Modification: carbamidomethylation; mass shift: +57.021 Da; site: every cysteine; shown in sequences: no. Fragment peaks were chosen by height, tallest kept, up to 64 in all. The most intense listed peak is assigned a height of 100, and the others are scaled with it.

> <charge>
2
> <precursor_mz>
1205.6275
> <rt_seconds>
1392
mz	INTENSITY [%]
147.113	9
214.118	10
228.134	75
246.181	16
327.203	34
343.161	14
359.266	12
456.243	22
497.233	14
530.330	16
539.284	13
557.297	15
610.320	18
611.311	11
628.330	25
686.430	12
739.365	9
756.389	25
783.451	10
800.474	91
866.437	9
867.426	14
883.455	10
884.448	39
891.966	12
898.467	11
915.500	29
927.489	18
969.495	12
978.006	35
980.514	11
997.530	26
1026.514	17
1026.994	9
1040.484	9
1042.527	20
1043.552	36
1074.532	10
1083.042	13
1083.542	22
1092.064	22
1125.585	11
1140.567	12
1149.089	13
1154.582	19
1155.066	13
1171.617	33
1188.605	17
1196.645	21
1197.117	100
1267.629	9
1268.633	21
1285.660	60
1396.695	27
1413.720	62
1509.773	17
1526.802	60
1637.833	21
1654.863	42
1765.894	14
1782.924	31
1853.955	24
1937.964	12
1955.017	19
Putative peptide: INVETAQQLQNQQDNRGNIVK, 99%
Molecular formula: C99H168N34O36
Precursor mass error: +1.8 ppm
Intensity explained: 91%
Bonds covered: 19 of 20
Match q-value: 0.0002
From protein: 12S seed storage protein CRB (CRB, P15456)
Observed mass: 2409.240 Da
Order not fixed by the main ion series: G17-N18
Fragment assignments: 147.11 y1+ | 246.18 y2+ | 359.27 y3+ | 530.33 y5+ | 686.43 y6+ | 800.47 y7+ | 915.50 y8+ | 1043.55 y9+ | 1171.62 y10+ | 1285.66 y11+ | 1413.72 y12+ | 1526.80 y13+ | 1654.86 y14+ | 1782.92 y15+ | 891.97 y15++ | 1853.96 y16+ | 927.49 y16++ | 1955.02 y17+ | 978.01 y17++ | 1042.53 y18++ | 1092.06 y19++ | 1149.09 y20++ | 228.13 b2+ | 327.20 b3+ | 456.24 b4+ | 557.30 b5+ | 628.33 b6+ | 756.39 b7+ | 884.45 b8+ | 997.53 b9+ | 1125.59 b10+ | 1083.04 b19++ | 783.45 y7-NH3+ | 898.47 y8-NH3+ | 1154.58 y10-NH3+ | 1268.63 y11-NH3+ | 1396.70 y12-NH3+ | 1509.77 y13-NH3+ | 1637.83 y14-NH3+ | 1765.89 y15-NH3+ | 883.46 y15-NH3++ | 969.50 y17-NH3++ | 1083.54 y19-NH3++ | 1140.57 y20-NH3++ | 539.28 b5-H2O+ | 610.32 b6-H2O+ | 739.37 b7-NH3+ | 866.44 b8-H2O+ | 867.43 b8-NH3+ | 980.51 b9-NH3+ | 1074.53 b19-NH3++ | 1197.12 parent-NH3++ | 214.12 int NV | 343.16 int NVE

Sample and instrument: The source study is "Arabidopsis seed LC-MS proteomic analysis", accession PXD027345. The sample was sourced from Arabidopsis thaliana. Digest: trypsin. Recorded with HCD fragmentation (instrument: Q Exactive HF).